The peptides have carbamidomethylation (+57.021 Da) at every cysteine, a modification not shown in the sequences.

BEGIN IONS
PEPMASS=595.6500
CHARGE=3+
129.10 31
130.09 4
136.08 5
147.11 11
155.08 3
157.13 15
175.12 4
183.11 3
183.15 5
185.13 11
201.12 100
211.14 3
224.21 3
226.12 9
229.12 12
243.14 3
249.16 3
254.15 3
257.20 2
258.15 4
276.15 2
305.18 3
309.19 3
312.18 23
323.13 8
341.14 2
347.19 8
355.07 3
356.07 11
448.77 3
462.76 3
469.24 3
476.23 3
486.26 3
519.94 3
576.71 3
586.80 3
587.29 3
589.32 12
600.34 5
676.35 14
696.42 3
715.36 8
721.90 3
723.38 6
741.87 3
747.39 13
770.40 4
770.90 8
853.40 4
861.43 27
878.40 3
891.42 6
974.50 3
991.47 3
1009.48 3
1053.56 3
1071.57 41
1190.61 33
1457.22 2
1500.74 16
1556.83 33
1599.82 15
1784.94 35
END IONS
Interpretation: DIDNKKPINASLEAEK
Match probability: 0.99
Other possibilities: none
Mods: none | Theoretical neutral mass: 1783.9316 Da | Explained intensity: 60% | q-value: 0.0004 | From protein: Vacuolar protein sorting-associated protein 1 (SMACR_04485, A0A8S8ZX08) | Position in protein: 273-288 | Observed mass: 1783.928 Da | Order not shown by the fragments: D1-I2, D3-K5
Peak identities:
- y1-H2O, 129.10
- y1-NH3, 130.09
- y1, 147.11
- int(PI-CO), 183.15
- a2, 201.12
- int(PI), 211.14
- b2, 229.12
- int(NK), 243.14
- int(KK), 257.20
- y2-H2O, 258.15
- y2, 276.15
- y3, 347.19
- b8²⁺, 462.76
- y4, 476.23
- y5, 589.32
- y11²⁺, 600.34
- y6, 676.35
- y7, 747.39
- y14-NH3²⁺, 770.40
- y8, 861.43
- y9, 974.50
- y10-H2O, 1053.56
- y10, 1071.57
- y14, 1556.83
- prec, 1784.94

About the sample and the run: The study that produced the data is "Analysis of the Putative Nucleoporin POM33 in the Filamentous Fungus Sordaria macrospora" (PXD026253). Derived from Sordaria macrospora. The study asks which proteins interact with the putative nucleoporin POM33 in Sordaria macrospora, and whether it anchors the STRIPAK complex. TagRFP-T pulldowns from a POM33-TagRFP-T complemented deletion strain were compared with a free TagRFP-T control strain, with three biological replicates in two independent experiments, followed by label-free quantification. Conditions of this sample: material: mycelium; medium: biomalt maize medium (BMM), liquid; time: 3 days growth; extract: anti-TagRFP-T pulldown, in-gel tryptic digest. Digestion enzyme: trypsin. Acquisition was done on Q Exactive HF. Fragments with a clear isotope pattern were recalculated as singly charged ions.